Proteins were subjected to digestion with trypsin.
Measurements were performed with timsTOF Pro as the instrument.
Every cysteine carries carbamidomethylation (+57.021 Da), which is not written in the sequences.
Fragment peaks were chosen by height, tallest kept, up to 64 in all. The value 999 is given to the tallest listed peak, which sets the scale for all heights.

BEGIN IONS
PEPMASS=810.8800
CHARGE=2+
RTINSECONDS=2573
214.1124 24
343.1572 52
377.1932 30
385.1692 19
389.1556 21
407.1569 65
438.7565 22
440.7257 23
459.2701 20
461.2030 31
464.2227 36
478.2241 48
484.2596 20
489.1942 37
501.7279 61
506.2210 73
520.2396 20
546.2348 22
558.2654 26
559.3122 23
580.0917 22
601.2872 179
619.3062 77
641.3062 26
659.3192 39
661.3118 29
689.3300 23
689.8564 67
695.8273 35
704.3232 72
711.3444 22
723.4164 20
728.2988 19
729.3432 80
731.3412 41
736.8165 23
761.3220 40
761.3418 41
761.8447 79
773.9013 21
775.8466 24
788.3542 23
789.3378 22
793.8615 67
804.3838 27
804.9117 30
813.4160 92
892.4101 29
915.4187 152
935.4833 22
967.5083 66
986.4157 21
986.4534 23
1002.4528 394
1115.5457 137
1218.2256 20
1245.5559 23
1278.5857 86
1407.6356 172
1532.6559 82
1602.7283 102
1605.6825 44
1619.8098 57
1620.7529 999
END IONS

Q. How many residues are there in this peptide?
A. Number of residues: 13.

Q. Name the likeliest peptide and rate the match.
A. VNEYLSWQHSAMR
Chance of being right: 0.99

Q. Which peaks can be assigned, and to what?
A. b3 = 343.1572, y3 = 377.1932, y4 = 464.2227, a4 = 478.2241, b4-NH3 = 489.1942, y8++ = 501.7279, b4 = 506.2210, internal NEYL = 520.2396, y9++ = 558.2654, y5 = 601.2872, b5 = 619.3062, y11++ = 704.3232, y6-H2O = 711.3444, y6 = 729.3432, y12++ = 761.3418, b7 = 892.4101, y7 = 915.4187, y8 = 1002.4528, y9 = 1115.5457, y10 = 1278.5857, y11 = 1407.6356, parent = 1620.7529